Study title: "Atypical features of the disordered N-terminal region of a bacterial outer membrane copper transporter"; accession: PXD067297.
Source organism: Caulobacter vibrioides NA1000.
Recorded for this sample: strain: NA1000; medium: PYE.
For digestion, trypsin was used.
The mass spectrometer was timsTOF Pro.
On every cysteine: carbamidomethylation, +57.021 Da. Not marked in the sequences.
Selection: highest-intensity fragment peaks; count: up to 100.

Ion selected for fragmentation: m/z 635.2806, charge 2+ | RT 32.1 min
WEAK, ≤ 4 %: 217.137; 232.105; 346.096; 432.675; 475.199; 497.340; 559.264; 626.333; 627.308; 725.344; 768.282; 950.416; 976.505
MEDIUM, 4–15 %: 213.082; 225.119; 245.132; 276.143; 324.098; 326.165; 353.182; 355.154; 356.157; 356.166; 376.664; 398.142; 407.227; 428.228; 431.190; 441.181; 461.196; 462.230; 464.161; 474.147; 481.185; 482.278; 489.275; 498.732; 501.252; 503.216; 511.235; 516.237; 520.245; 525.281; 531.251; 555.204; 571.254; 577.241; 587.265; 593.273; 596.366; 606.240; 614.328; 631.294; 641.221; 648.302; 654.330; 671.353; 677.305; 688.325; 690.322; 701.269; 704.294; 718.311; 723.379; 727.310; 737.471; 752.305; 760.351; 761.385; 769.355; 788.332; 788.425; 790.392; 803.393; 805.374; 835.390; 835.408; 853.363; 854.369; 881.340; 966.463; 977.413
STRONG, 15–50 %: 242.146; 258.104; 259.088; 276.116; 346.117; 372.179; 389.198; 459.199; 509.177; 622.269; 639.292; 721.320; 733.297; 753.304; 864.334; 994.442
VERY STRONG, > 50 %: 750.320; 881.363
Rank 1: YCGQLQMIQE - 0.99
Mods: only the fixed ones
Chemical formula: C53H84N14O18S2
Calculated mass: 1268.5529 Da
Precursor mass error: -5.0 ppm
Share of listed intensity explained: 53%
Protein: Keratin, type I cytoskeletal 9 (KRT9, P35527)
Residues: 405-414
Observed mass: 1268.547 Da
Specificity: one end was not made by the enzyme
Fragment matches:
276.116,y2
389.198,y3
520.245,y4
648.302,y5
761.385,y6
324.098,b2
509.177,b4
622.269,b5
750.320,b6
881.363,b7
994.442,b8
258.104,y2-H2O
259.088,y2-NH3
372.179,y3-NH3
503.216,y4-NH3
733.297,b6-NH3
864.334,b7-NH3
977.413,b8-NH3
481.185,a4
853.363,a7
217.137,internal MI-CO
245.132,internal MI
346.117,internal CGQ
459.199,internal CGQL